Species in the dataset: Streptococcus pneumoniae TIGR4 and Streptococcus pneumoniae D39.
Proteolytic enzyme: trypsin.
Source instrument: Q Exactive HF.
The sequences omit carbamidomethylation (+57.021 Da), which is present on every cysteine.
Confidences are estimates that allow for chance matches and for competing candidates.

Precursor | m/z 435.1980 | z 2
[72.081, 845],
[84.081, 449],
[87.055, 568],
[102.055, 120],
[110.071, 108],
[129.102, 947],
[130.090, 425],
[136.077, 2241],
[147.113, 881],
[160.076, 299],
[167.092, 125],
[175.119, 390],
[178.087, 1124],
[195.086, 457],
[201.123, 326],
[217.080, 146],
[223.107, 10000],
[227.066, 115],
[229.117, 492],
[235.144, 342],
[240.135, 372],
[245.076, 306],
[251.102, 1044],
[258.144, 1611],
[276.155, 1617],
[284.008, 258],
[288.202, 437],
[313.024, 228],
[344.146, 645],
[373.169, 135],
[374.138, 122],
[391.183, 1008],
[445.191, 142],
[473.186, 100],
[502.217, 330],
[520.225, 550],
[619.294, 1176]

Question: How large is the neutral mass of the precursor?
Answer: That works out to 868.381 Da: (m/z − 1.00728) × 2.

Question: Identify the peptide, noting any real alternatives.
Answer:
* SYVEDEK [almost certain, 99%]

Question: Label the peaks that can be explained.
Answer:
223.107: a2
136.077: immonium Y
276.155: y2
258.144: y2-H2O
619.294: y5
251.102: b2
391.183: y3
129.102: y1-H2O
147.113: y1
72.081: immonium V
344.146: internal VED
520.225: y4
229.117: internal VE
84.081: immonium K-NH3
502.217: y4-H2O
201.123: internal VE-CO
245.076: internal ED
217.080: internal ED-CO
373.169: y3-H2O
102.055: immonium E
227.066: internal ED-H2O
473.186: internal VEDE

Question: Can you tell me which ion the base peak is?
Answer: m/z 223.107 corresponds to a2, i.e. the first 2 residues (SY), charge 1+, minus CO.

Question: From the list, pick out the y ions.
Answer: y1, y2, y3, y4 and y5.